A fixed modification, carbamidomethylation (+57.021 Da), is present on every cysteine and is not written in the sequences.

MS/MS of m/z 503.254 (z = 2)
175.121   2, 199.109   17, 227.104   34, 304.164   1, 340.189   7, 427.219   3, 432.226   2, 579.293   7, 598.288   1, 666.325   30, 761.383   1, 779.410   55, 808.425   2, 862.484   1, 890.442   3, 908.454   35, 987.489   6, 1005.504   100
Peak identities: y1 = 175.121; y2 = 304.164; y3 = 432.226; y4 = 579.293; y5 = 666.325; y6 = 779.410; y7 = 908.454; b2 = 227.104; b3 = 340.189; b4 = 427.219; y7-H2O = 890.442; a2 = 199.109; p = 1005.504
Match: PELSFQER, probability 0.99
Mods: none
Theoretical neutral mass: 1004.4927 Da
Backbone bonds with an ion: 7 of 7
Measured neutral mass: 1004.493 Da
Order taken from the database: none

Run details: The origin of the sample is Diplonema papillatum. Nitrogen cavitation lysis, sucrose gradient separation of cytosol and mitochondria; urea lysis, reduction, alkylation, trypsin digestion, C18 microtip cleanup; nanoLC C18 2 h gradient, Orbitrap Elite DDA Top15 HCD, label-free. Experimental condition: strain: ATCC 50162; material: cells; medium: ocean salt medium with 1% horse serum and 0.04% yeast extract; time: late exponential phase. Protein digestion was performed with trypsin. The mass spectrometer used for acquisition was LTQ Orbitrap Elite. The software merged each recognised isotope cluster into one peak at charge 1.